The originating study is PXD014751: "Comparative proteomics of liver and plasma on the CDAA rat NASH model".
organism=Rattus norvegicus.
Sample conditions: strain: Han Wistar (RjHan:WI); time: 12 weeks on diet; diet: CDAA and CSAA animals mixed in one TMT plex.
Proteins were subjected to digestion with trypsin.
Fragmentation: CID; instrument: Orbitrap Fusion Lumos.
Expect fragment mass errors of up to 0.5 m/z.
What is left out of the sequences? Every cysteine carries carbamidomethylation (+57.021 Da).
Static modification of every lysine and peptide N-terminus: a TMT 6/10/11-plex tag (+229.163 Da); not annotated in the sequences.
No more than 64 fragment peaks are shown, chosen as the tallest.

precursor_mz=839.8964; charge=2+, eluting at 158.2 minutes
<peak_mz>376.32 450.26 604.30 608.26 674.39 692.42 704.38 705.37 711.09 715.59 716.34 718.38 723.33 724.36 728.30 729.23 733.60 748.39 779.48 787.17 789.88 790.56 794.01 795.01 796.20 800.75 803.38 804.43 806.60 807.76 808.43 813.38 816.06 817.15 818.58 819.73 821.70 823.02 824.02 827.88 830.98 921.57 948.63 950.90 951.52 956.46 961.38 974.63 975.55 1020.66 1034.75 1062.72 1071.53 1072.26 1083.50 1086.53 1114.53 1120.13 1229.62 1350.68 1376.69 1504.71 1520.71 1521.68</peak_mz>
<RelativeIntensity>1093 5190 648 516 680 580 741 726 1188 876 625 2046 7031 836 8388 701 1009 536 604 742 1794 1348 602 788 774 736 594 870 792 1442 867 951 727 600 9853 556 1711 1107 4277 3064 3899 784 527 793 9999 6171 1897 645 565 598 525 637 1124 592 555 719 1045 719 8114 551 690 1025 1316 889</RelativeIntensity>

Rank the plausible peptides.
GSSFDLDYDFQR
Confidence: 99%

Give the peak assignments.
450.26 is y3, 608.26 is b4, 723.33 is b5, 724.36 is b5 13C, 728.30 is y5, 729.23 is y5 13C, 808.43 is a6, 830.98 is precursor-H2O(2+), 951.52 is b7, 956.46 is y7, 1071.53 is y8, 1086.53 is a8, 1114.53 is b8, 1229.62 is b9, 1376.69 is b10, 1504.71 is b11

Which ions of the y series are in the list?
y3, y5, y7 and y8.

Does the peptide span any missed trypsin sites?
None present.

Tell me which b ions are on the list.
b4, b5, b7, b8, b9, b10 and b11.

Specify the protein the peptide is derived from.
Heterogeneous nuclear ribonucleoprotein C (Hnrnpc, G3V9R8), residues 106 to 117.